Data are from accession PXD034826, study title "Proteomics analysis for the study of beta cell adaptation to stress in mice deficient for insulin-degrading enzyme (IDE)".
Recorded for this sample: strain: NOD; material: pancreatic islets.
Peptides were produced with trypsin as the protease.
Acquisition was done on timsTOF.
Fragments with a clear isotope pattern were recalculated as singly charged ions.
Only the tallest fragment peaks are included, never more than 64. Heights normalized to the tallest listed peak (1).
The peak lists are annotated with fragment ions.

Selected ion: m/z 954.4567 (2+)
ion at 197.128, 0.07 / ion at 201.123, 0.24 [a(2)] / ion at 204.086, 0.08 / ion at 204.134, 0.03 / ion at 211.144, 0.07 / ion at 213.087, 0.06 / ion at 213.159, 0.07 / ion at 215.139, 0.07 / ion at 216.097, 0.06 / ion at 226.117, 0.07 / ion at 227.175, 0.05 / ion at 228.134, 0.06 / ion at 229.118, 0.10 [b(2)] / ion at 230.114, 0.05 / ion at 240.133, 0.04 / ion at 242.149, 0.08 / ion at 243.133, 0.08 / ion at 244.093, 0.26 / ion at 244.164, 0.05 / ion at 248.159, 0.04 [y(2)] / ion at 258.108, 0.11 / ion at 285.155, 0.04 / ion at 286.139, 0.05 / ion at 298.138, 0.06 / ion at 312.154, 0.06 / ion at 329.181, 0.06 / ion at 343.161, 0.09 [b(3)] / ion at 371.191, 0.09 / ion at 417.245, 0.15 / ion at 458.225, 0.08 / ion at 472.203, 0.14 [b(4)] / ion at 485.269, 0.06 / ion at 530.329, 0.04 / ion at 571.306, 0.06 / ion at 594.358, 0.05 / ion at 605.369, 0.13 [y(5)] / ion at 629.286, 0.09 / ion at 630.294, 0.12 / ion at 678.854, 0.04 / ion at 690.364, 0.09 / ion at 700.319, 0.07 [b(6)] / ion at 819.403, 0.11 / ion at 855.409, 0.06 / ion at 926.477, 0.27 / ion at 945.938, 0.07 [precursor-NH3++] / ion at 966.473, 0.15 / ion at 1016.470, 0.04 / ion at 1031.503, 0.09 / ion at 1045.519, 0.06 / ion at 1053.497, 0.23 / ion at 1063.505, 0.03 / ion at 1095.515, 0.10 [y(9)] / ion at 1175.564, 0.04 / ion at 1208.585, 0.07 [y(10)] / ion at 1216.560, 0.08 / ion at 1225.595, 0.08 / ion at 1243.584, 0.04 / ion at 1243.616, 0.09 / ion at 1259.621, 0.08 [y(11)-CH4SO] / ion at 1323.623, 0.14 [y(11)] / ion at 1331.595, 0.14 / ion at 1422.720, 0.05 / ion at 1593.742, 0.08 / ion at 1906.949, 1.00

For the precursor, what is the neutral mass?
The calculation (m/z − 1.00728) × 2 returns 1906.899 Da.

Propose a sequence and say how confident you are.
DINEIDINM[Oxidation]NDPLFTK 99%